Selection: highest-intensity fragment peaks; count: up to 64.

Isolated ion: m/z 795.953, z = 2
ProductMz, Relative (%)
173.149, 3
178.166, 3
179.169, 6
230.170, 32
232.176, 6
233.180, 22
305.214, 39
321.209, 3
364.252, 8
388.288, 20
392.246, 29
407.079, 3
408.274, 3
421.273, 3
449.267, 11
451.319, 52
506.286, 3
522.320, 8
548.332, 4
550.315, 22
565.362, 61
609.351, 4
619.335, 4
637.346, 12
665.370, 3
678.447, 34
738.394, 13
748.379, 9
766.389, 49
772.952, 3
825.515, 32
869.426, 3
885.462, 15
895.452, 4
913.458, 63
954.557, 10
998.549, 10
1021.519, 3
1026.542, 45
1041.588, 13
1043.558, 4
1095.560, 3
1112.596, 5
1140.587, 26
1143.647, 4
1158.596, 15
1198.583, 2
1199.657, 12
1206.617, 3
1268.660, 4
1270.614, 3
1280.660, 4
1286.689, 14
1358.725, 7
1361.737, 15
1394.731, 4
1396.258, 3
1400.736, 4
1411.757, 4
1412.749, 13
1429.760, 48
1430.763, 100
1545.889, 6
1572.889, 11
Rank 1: [+304.2071]-SGTSEFLNK[+304.2071] (very strong, 99%)
PTMs: a TMTpro tag on the N-terminus and a TMTpro tag on K9; Formula: C58[13C]14H117N13[15N]4O22; Theoretical neutral mass: 1589.8910 Da; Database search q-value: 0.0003; Protein match: Endoplasmin (Hsp90b1, P08113); Protein positions: 169-177; Neutral mass: 1589.891 Da
Explained peaks:
- b6, 913.458
- y2, 565.362
- y1, 451.319
- b5, 766.389
- b7, 1026.542
- cleaved tag, 305.214
- y3, 678.447
- y4, 825.515
- b1, 392.246
- b8, 1140.587
- b3, 550.315
- a6, 885.462
- a5, 738.394
- y6, 1041.588
- b4, 637.346
- y8, 1199.657
- b2, 449.267
- a7, 998.549
- y5, 954.557
- b5-H2O, 748.379
- a1, 364.252
- a3, 522.320
- a8, 1112.596
- y2-NH3, 548.332
- b6-H2O, 895.452
- a4, 609.351
- b4-H2O, 619.335
- a2, 421.273

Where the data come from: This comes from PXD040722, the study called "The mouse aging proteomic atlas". Sample origin: Mus musculus. Sample conditions: strain: C57BL/6J; genotype: wild type; mixed in run: ages 6, 15, 24 and 30 months. Digested with trypsin. Source instrument: Orbitrap Fusion Lumos.